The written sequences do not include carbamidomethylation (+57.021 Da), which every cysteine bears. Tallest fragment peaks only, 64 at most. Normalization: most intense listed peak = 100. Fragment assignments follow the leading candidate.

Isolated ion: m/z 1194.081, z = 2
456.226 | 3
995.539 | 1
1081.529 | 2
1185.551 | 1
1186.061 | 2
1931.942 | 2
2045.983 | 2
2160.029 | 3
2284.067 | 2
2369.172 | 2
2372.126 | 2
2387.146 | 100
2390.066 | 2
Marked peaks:
y8 995.54
y16 1931.94
y17 +N 2045.98
y18 +N 2160.03
b4 456.23
parent 2387.15
Hits: {"NINNPEIDTYMSSYIDELKK": "60%"}

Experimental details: Material from Chryseobacterium nematophagum was analysed. Recorded for this sample: material: culture supernatant (secreted proteins); time: overnight culture; extract: TCA precipitation. The protease here was trypsin. The instrument was timsTOF HT.